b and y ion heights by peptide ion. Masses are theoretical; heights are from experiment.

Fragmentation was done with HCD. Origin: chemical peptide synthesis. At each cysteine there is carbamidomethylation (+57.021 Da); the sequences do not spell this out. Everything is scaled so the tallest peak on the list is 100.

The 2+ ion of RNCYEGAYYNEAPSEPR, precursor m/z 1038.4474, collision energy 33
272.172, 100.0% y2 / 656.336, 29.2% y6 / 1420.559, 22.5% b11 / 1805.744, 20.7% y15 /
1804.723, 20.1% b15 / 723.288, 15.3% b5 / 585.299, 14.9% y5 / 175.119, 13.8% y1 /
1491.596, 13.1% b12 / 1353.607, 12.7% y12 / 1014.410, 8.2% b8 / 1062.485, 5.5% y9 /
1225.548, 5.4% y10 / 851.346, 5.3% b7 / 1291.516, 5.0% b10 / 899.422, 4.7% y8 /
1919.786, 4.2% y16 / 710.783, 3.6% b11^2 / 1482.650, 3.5% y13 / 1296.585, 3.4% y11 /
1177.473, 3.2% b9 / 785.379, 2.9% y7 / 1645.713, 2.6% y14 / 271.151, 2.3% b2 /
431.182, 2.1% b3 / 1675.681, 2.0% b14 / 488.246, 2.0% y4 / 780.309, 1.7% b6 /
401.214, 1.6% y3 / 507.709, 1.6% b8^2

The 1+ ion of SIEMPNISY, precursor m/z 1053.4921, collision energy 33
330.166, 100.0% b3 / 201.123, 69.5% b2 / 593.293, 61.7% y5 / 269.113, 11.7% y2 /
461.206, 11.1% b4 / 724.333, 9.6% y6 / 558.259, 8.5% b5 / 785.386, 5.5% b7 /
672.302, 5.4% b6 / 496.240, 4.5% y4 / 182.081, 4.0% y1

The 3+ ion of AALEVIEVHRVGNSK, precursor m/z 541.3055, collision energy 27
683.875, 100.0% y12^2 / 619.354, 92.3% y11^2 / 740.418, 80.0% y13^2 / 569.820, 48.4% y10^2 /
143.081, 21.1% b2 / 256.166, 17.2% b3 / 147.113, 11.6% y1 / 385.208, 10.3% b4 /
448.757, 9.3% y8^2 / 775.936, 7.9% y14^2 / 484.277, 5.6% b5

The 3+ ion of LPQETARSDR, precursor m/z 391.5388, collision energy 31
530.263, 100.0% y9^2 / 481.736, 88.2% y8^2 / 417.707, 28.8% y7^2 / 175.119, 26.5% y1 /
353.186, 12.3% y6^2 / 377.178, 5.1% y3 / 302.662, 1.9% y5^2 / 211.144, 1.8% b2 /
834.406, 0.5% y7 / 705.364, 0.5% y6 / 267.143, 0.4% y4^2 / 290.146, 0.3% y2